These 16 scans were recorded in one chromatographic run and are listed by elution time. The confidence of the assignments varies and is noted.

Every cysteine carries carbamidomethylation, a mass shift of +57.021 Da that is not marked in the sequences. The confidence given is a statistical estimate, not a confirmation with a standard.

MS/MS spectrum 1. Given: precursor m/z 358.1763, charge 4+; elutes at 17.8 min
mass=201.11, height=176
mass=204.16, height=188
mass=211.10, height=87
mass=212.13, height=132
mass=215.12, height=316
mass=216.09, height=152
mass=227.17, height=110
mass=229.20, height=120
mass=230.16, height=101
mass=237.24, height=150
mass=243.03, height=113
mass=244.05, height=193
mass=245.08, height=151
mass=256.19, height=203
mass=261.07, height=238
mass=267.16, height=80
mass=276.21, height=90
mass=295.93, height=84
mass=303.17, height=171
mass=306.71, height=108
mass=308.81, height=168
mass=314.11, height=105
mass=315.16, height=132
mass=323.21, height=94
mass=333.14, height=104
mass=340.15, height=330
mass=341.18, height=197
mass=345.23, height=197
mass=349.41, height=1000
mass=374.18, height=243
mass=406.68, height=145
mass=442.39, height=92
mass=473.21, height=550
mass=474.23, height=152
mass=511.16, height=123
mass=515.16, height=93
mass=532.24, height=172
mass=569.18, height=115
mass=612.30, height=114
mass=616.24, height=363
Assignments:
mz,ion
303.17,y2
374.18,y3
511.16,y4
612.30,y5
406.68,y7++
Call: SEHTYSLTHAQR
Chance of being right: 90%
Calculated monoisotopic mass: 1428.6746 Da | Bond coverage: 5 of 11 | Source protein: Plipastatin synthase subunit A (ppsA, P39845) | Observed mass: 1428.676 Da

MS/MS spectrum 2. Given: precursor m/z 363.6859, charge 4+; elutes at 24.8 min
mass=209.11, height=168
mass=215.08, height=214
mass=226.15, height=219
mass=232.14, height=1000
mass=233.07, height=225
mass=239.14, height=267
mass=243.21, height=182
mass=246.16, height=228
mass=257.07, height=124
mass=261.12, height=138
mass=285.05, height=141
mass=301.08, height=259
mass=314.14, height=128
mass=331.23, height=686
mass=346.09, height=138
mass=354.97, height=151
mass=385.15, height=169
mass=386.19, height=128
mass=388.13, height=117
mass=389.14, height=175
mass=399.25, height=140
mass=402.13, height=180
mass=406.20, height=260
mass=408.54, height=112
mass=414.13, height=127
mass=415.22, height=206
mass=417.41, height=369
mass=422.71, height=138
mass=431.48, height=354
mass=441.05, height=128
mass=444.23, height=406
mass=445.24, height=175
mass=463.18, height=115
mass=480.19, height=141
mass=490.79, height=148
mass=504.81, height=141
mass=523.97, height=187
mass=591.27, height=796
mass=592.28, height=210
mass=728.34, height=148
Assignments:
mz,ion
232.14,y2
331.23,y3
444.23,y4
591.27,y5
728.34,y6
415.22,y7++
523.97,y9++
243.21,b2
406.20,b3
463.18,b4
431.48,b7++
504.81,b8++
314.14,y3-NH3
226.15,b2-NH3
388.13,b3-H2O
389.14,b3-NH3
215.08,a2 or y2-NH3
592.28,y5 iso1
Call: KNYGCTHFIVGR
Chance of being right: 99%
Calculated monoisotopic mass: 1450.7140 Da | Bond coverage: 9 of 11 | Observed mass: 1450.714 Da

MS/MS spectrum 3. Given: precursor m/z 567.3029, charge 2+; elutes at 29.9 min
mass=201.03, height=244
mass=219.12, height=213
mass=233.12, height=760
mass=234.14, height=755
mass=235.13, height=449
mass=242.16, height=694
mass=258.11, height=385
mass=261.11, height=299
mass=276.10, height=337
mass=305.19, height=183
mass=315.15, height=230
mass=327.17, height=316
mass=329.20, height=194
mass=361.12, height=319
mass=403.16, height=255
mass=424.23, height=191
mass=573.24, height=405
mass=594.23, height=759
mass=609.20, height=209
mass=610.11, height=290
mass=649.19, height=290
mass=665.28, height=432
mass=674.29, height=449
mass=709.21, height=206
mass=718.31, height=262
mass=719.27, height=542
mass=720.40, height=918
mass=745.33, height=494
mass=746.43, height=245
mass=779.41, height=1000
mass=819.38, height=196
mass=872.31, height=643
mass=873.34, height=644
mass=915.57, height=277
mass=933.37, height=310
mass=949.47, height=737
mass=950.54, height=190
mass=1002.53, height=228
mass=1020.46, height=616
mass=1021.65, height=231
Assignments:
mz,ion
403.16,y4
573.24,y6
674.29,y7
745.33,y8
915.57,y10
1002.53,y11
219.12,b2
276.10,b3
258.11,b3-H2O
361.12,a4
201.03,b2-H2O or y2-NH3
746.43,y8 iso1
Call: MSGLATGIGQAK
Chance of being right: 99%
Calculated monoisotopic mass: 1132.5910 Da | Bond coverage: 7 of 11 | Source protein: ESX secretion system protein YueB (yueB, O32101) | Observed mass: 1132.591 Da

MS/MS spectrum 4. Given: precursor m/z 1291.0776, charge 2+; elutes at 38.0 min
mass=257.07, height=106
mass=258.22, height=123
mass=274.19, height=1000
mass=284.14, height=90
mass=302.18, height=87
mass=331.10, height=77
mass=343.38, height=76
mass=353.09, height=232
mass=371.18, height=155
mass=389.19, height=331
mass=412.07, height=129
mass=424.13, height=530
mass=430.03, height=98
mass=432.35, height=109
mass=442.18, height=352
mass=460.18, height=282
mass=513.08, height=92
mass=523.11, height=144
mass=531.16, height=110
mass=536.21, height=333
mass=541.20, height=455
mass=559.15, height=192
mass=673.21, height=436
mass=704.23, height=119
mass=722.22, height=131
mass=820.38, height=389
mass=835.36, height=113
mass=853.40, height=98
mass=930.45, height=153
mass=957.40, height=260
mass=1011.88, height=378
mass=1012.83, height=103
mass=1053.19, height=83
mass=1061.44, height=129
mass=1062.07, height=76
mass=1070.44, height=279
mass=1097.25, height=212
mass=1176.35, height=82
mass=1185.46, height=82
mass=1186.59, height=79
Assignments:
mz,ion
389.19,y3
536.21,y4
673.21,y5
820.38,y6
957.40,y7
1070.44,y8
1185.46,y9
930.45,y15++
1011.88,y16++
1061.44,y17++
302.18,b3
460.18,b5
559.15,b6
722.22,b7
853.40,b8
257.07,y2-H2O
284.14,b3-H2O
442.18,b5-H2O
541.20,b6-H2O
704.23,b7-H2O
835.36,b8-H2O
274.19,a3
531.16,a6
371.18,y3-H2O or b4-H2O
1097.25,y18++ or b19++
Call: ETASAVYMENDNADLHFHFNQK
Chance of being right: 99%
Calculated monoisotopic mass: 2580.1340 Da | Bond coverage: 12 of 21 | Source protein: Stage VI sporulation protein D (spoVID, P37963) | Observed mass: 2580.141 Da

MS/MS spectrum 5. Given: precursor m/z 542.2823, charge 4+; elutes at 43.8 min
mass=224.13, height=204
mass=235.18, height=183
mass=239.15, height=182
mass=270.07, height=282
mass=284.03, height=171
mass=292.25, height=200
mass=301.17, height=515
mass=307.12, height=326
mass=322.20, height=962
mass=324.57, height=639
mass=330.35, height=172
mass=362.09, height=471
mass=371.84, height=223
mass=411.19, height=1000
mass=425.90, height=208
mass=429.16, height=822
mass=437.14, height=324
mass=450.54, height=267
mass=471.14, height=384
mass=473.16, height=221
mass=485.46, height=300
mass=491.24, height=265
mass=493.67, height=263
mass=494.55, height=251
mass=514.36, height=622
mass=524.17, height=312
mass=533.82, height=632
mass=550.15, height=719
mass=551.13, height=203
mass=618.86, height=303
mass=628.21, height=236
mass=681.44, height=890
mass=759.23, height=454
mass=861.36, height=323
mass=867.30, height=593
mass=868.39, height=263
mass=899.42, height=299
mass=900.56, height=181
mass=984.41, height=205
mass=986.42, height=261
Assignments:
mz,ion
307.12,y2
491.24,y4
628.21,y5
899.42,y8
450.54,y8++
986.42,y9
493.67,y9++
362.09,y10+++
411.19,b7++
984.41,b8
473.16,y4-H2O
224.13,b2-H2O
900.56,y8 iso1
Call: IKPGDFYYVPSGTLHALCK
Chance of being right: 90%
Calculated monoisotopic mass: 2165.0979 Da | Bond coverage: 8 of 18 | Source protein: Putative mannose-6-phosphate isomerase YvyI (yvyI, P39841) | Observed mass: 2165.100 Da

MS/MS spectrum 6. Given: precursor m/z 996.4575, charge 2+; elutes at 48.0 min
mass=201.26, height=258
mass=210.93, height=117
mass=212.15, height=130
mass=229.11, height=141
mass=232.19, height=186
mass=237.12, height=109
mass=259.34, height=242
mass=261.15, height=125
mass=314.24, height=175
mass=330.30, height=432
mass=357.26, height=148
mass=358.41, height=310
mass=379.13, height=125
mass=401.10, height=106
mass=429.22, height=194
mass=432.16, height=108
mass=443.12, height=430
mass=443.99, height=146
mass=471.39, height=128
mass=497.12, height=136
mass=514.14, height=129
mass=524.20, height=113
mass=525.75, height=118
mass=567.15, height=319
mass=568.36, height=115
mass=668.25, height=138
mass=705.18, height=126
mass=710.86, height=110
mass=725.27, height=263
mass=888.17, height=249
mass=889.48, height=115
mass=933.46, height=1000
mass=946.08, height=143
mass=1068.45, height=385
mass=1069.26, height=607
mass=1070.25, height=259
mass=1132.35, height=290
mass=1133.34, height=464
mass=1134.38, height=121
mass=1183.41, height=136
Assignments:
mz,ion
232.19,y2
379.13,y3
567.15,y5
668.25,y6
725.27,y7
888.17,y8
1132.35,y10
314.24,b3
443.12,b4
524.20,b5-H2O
514.14,a5
443.99,b4 iso1
Call: LAEEVFGNPM(ox)YGTGMFGR
Chance of being right: 99%
Calculated monoisotopic mass: 1990.8917 Da | Bond coverage: 9 of 17 | Source protein: Antilisterial bacteriocin subtilosin biosynthesis protein AlbE (albE, P71007) | Observed mass: 1990.900 Da

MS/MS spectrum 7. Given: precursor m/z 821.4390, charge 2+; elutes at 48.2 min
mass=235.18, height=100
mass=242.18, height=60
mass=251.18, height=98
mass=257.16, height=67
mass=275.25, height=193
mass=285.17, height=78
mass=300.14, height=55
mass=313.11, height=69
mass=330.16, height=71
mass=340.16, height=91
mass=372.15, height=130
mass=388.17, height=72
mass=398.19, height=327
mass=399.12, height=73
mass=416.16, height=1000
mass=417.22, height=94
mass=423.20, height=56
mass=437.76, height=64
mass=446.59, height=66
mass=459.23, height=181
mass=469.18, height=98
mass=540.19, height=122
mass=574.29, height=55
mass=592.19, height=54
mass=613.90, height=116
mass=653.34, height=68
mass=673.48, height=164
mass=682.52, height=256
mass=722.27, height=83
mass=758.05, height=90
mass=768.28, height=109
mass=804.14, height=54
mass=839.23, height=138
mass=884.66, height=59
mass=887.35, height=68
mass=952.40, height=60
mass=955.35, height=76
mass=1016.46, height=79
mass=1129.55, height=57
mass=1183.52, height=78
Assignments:
mz,ion
275.25,y2
459.23,y4
574.29,y5
887.35,y8
1016.46,y9
1129.55,y10
613.90,y11++
682.52,y12++
416.16,b3
955.35,b8
1183.52,b10
592.19,b10++
257.16,y2-H2O
673.48,y12-H2O++
398.19,b3-H2O
469.18,b8-H2O++
251.18,a2
399.12,b3-H2O iso1
417.22,b3 iso1
Call: MFHPIEEALDALKK
Chance of being right: 99%
Calculated monoisotopic mass: 1640.8596 Da | Bond coverage: 9 of 13 | Source protein: Riboflavin biosynthesis protein RibBA (ribBA, P17620) | Observed mass: 1640.863 Da

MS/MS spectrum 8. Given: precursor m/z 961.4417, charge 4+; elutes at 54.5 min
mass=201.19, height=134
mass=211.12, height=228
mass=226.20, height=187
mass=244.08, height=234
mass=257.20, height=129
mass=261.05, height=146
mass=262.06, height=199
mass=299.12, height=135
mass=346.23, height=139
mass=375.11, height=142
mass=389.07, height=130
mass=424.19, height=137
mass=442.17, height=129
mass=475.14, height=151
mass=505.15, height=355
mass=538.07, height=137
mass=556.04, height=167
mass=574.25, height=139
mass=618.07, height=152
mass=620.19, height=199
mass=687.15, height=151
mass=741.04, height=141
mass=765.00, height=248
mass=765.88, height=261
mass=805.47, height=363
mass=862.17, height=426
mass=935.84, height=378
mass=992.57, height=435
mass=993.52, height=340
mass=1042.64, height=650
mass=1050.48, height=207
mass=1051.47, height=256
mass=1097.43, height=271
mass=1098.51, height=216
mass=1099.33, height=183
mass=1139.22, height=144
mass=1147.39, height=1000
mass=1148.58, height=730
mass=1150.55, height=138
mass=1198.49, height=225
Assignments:
mz,ion
505.15,y4
620.19,y5
1097.43,y9
741.04,y12++
935.84,y16++
992.57,y17++
1147.39,y20++
765.00,y20+++
262.06,b3
556.04,b5
424.19,b7++
375.11,b4-H2O
538.07,b5-H2O
244.08,b3-H2O or y4-H2O++
Call: SSSMYYQQMELTTPIVNFNGAFVHHPQDDSWGR
Chance of being right: 90%
Calculated monoisotopic mass: 3841.7253 Da | Bond coverage: 10 of 32 | Source protein: 5-amino-6-(5-phospho-D-ribitylamino)uracil phosphatase YitU (yitU, P70947) | Observed mass: 3841.738 Da

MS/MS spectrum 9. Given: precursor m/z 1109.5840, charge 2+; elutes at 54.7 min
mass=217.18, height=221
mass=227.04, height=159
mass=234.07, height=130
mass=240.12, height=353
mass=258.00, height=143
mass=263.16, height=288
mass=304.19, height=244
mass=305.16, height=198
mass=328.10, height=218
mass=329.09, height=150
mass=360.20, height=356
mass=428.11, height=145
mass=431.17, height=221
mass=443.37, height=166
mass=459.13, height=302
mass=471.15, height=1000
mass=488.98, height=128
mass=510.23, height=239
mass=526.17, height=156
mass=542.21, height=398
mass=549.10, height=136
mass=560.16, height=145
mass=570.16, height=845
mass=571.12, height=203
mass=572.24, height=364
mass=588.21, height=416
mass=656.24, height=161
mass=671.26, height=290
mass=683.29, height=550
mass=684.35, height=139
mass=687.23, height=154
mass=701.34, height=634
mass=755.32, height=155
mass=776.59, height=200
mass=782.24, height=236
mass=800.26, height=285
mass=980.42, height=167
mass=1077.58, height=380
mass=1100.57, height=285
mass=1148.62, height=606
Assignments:
mz,ion
510.23,y4
980.42,y10
526.17,y11++
1148.62,y12
227.04,b2
588.21,b5
701.34,b6
800.26,b7
471.15,b4-H2O
570.16,b5-H2O
683.29,b6-H2O
782.24,b7-H2O
560.16,a5
1100.57,precursor-H2O++
571.12,b5-H2O iso1
684.35,b6-H2O iso1
Call: EPFDVLVVGGGPAGASAAIYTAR
Chance of being right: 90%
Calculated monoisotopic mass: 2217.1430 Da | Bond coverage: 8 of 22 | Source protein: NADH dehydrogenase (ahpF, P42974) | Observed mass: 2217.153 Da

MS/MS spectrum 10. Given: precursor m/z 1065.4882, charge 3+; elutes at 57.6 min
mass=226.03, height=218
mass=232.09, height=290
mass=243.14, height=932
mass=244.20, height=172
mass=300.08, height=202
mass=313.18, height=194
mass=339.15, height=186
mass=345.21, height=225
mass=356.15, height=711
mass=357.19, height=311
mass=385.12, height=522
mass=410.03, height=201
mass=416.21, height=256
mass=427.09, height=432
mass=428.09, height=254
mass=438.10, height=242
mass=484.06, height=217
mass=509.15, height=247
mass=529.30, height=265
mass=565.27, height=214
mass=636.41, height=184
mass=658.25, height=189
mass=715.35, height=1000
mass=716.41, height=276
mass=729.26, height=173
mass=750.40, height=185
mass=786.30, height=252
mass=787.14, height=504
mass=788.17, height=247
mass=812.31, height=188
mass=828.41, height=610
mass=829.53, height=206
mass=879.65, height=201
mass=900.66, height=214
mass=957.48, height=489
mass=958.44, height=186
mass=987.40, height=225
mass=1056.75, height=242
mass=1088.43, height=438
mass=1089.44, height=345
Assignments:
mz,ion
438.10,y3
509.15,y4
787.14,y6
987.40,y8
1088.43,y9
786.30,y14++
879.65,y15++
243.14,b2
356.15,b3
427.09,b4
812.31,b15++
226.03,b2-NH3
339.15,b3-NH3
788.17,y6 iso1
1089.44,y9 iso1
Call: NQIAPGTEGGFTTYWPTGEVTSIYDACMK
Chance of being right: 90%
Calculated monoisotopic mass: 3193.4373 Da | Bond coverage: 10 of 28 | Source protein: Aconitate hydratase A (citB, P09339) | Observed mass: 3193.443 Da

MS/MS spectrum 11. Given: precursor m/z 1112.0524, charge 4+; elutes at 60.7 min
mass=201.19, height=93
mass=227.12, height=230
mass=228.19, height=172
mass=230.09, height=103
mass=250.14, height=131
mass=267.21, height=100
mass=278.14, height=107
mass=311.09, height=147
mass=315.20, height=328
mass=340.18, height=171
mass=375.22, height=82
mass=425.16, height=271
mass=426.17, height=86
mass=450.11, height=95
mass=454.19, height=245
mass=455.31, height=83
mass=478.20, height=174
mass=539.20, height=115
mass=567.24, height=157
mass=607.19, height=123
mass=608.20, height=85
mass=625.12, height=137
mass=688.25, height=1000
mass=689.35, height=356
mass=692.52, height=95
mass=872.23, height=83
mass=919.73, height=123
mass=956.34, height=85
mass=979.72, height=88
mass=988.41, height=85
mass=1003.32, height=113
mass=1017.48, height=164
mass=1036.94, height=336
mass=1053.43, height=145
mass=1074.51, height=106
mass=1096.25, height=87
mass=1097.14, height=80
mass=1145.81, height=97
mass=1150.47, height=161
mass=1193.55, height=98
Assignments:
mz,ion
375.22,y3
688.25,y6
988.41,y9
692.52,y12++
1145.81,y20++
1036.94,y28+++
1074.51,y29+++
201.19,b2
315.20,b3
478.20,b4
625.12,b5
607.19,b5-H2O
450.11,a4
689.35,y6 iso1
Call: SINYM(ox)FPELNITANDIESSWAGLRPLIHEEGKDPSEISR
Chance of being right: 90%
Calculated monoisotopic mass: 4444.1645 Da | Bond coverage: 11 of 38 | Source protein: Aerobic glycerol-3-phosphate dehydrogenase (glpD, P18158) | Observed mass: 4444.180 Da

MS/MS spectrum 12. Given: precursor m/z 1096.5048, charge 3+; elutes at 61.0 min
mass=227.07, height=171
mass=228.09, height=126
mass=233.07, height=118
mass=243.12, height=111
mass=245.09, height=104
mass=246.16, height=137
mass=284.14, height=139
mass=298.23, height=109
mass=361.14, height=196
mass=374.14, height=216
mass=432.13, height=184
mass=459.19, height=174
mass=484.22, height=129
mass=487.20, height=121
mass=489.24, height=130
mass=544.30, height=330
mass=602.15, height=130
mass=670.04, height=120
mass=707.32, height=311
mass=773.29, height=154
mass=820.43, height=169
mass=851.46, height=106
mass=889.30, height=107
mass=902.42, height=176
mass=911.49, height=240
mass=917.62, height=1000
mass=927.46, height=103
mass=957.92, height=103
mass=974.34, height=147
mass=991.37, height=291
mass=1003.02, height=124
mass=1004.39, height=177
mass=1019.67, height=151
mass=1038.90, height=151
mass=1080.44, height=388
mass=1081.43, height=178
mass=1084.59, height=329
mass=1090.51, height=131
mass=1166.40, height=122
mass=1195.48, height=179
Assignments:
mz,ion
246.16,y2
432.13,y4
773.29,y8
991.37,y10
1090.51,y11
227.07,b2
298.23,b3
902.42,y9-H2O
974.34,y10-NH3
484.22,b5-H2O
602.15,y6 or b11++
Call: IIAFGDEDNDLEMLEFAGCGVAM(ox)GNGIDAVK
Chance of being right: 80%
Lower-ranked matches: IIAFGDEDNDLEM(ox)LEFAGCGVAMGNGIDAVK 5%
Source protein: 5-amino-6-(5-phospho-D-ribitylamino)uracil phosphatase YitU (yitU, P70947) | Observed mass: 3286.493 Da

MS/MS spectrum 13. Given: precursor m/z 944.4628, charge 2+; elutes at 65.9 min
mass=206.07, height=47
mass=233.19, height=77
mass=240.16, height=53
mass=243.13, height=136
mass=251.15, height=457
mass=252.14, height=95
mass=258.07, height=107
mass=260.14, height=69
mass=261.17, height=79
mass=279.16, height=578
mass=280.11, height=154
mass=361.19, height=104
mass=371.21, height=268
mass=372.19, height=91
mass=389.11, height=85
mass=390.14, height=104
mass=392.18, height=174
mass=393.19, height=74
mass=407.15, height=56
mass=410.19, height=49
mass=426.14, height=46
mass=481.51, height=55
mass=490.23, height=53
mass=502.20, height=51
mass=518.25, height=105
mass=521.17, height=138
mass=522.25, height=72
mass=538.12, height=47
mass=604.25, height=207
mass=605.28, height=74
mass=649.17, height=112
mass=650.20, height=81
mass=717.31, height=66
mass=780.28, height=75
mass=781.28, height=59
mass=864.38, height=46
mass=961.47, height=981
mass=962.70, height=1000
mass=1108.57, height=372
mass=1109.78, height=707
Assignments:
mz,ion
361.19,y3
490.23,y4
604.25,y5
717.31,y6
864.38,y7
961.47,y8
481.51,y8++
1108.57,y9
279.16,b2
392.18,b3
521.17,b4
649.17,b5
780.28,b6
261.17,b2-H2O
251.15,a2
605.28,y5 iso1
Call: MFIEQMFPFINESVR
Chance of being right: 99%
Calculated monoisotopic mass: 1886.9059 Da | Bond coverage: 11 of 14 | Source protein: Antilisterial bacteriocin subtilosin biosynthesis protein AlbA (albA, P71011) | Observed mass: 1886.911 Da

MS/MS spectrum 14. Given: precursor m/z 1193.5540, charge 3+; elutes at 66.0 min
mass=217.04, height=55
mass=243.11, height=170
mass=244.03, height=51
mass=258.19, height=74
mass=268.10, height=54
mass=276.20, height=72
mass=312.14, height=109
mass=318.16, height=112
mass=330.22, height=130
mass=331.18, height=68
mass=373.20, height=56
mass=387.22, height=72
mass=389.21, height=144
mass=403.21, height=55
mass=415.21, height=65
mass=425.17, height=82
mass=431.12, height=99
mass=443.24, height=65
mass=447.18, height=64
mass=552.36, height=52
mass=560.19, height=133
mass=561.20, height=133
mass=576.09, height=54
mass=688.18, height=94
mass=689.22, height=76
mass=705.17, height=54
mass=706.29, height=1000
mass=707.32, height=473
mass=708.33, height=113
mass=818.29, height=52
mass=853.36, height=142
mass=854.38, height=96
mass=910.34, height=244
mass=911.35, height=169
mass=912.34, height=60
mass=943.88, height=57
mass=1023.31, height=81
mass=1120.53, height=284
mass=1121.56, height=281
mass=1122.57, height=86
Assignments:
mz,ion
276.20,y2
389.21,y3
552.36,y4
706.29,y6
853.36,y7
910.34,y8
1120.53,y10
561.20,y10++
243.11,b2
330.22,b3
443.24,b4
818.29,b7
258.19,y2-H2O
312.14,b3-H2O
425.17,b4-H2O
415.21,a4
707.32,y6 iso1
854.38,y7 iso1
911.35,y8 iso1
Call: IESLMDEQSFEEFNQGMLSENPLGFPGYLEK
Chance of being right: 90%
Calculated monoisotopic mass: 3577.6269 Da | Bond coverage: 11 of 30 | Source protein: Acetyl-coenzyme A carboxylase carboxyl transferase subunit beta (accD, C0SP93) | Observed mass: 3577.640 Da

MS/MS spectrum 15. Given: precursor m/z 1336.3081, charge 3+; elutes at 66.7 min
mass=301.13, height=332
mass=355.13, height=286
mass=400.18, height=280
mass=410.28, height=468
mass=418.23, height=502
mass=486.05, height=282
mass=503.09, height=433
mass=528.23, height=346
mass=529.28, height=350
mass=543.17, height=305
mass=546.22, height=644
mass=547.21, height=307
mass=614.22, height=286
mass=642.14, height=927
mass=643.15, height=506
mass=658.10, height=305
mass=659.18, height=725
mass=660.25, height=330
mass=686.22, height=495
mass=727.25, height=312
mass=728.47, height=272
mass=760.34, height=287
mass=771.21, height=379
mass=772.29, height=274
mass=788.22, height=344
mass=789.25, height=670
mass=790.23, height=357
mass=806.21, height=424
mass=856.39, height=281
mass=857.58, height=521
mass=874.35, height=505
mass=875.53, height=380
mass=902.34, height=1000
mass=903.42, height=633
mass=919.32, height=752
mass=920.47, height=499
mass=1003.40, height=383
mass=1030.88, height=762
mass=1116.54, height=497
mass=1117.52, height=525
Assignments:
mz,ion
418.23,y4
546.22,y5
760.34,y7
874.35,y8
1003.40,y9
1116.54,y10
503.09,b5
806.21,b8
919.32,b9
400.18,y4-H2O
856.39,y8-H2O
486.05,b5-NH3
788.22,b8-H2O
659.18,b7 or y6
547.21,y5 iso1
920.47,b9 iso1
Call: GMANEGVFLPPSQFEGLFLSTAHTDEDIENTIQAAEK
Chance of being right: 90%
Calculated monoisotopic mass: 4005.8942 Da | Bond coverage: 9 of 36 | Source protein: Glutamate-1-semialdehyde 2,1-aminomutase (hemL, P30949) | Observed mass: 4005.902 Da

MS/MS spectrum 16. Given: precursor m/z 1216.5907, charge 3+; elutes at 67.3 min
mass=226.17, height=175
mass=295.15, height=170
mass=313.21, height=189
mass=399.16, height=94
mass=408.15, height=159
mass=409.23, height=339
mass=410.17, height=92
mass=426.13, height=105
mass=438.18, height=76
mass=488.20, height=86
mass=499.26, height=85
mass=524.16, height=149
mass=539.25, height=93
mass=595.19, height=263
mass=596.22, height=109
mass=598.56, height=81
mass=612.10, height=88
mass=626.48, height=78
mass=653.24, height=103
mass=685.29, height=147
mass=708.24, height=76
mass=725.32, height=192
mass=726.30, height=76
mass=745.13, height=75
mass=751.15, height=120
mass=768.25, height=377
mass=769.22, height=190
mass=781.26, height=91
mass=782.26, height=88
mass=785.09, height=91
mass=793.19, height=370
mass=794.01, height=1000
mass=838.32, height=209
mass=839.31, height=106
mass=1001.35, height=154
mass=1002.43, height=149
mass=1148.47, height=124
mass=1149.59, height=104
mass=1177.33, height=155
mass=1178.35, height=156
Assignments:
mz,ion
409.23,y3
524.16,y4
595.19,y5
781.26,y6
838.32,y7
1001.35,y8
1148.47,y9
745.13,y12++
793.19,y13++
399.16,b4
725.32,b7
708.24,b7-NH3
1177.33,y20++ or b22-H2O++
410.17,y3 iso1
596.22,y5 iso1
726.30,b7 iso1
839.31,y7 iso1
1149.59,y9 iso1
Call: LIDGLNVVDCPVPQSLLNDPPNEFYGWADSFR
Chance of being right: 90%
Calculated monoisotopic mass: 3646.7402 Da | Bond coverage: 11 of 31 | Source protein: Glucose-6-phosphate 3-dehydrogenase (ntdC, O07564) | Observed mass: 3646.750 Da

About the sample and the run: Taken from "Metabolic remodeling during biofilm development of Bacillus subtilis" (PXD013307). Material from Bacillus subtilis subsp. subtilis NCIB 3610 = ATCC 6051 = DSM 10 was analysed. The sample: strain: NCIB 3610; material: pellicle biofilm cells; time: 32 h. The peptides result from digestion with trypsin. The method of fragmentation was HCD. Expect fragment mass errors of up to 0.5 m/z.